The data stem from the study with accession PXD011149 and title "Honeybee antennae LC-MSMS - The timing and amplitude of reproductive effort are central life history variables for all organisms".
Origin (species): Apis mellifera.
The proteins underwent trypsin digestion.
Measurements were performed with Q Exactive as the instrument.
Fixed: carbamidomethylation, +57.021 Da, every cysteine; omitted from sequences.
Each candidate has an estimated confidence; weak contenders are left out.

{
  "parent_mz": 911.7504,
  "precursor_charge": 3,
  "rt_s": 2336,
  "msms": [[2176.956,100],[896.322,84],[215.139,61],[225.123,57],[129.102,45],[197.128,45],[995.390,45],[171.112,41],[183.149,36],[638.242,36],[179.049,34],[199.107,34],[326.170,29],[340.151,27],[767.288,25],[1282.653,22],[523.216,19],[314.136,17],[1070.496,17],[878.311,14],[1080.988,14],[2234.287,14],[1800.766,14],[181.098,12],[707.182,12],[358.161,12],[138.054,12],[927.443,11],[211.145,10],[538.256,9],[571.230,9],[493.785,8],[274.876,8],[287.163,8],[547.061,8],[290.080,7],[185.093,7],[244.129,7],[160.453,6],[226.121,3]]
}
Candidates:
1) ELDPTPIDSGKDTQQLVEEDKSEC | 0.90
Modified residues: only the fixed ones
Monoisotopic mass: 2732.2334 Da
Intensity explained: 65%
Backbone bonds with an ion: 7 of 23
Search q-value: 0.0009
Protein match: Low-density lipoprotein receptor-related protein 2 isoform X1 (LOC552358, A0A7M7MMM4)
Protein positions: 4585-4608
Protein's organism: Apis mellifera
Order not shown by the fragments: E1-D3, P4-L16, K21-E23
Labelled peaks: y1 +C at 179.05, y4 +KSE at 523.22, y5 +D at 638.24, y6 +E at 767.29, y7 +E at 896.32, y8 +V at 995.39, b3 +ELD at 358.16, y2-H2O at 290.08, y7-H2O at 878.31, y19-NH3++ at 1080.99, b2-H2O at 225.12, b3-H2O at 340.15, b5-H2O at 538.26, a2 at 215.14, PT-CO internal at 171.11, PT-H2O internal at 181.10, PI-CO internal at 183.15, PT internal at 199.11, PI internal at 211.15, KD internal at 244.13, DPT internal at 314.14, LDP internal at 326.17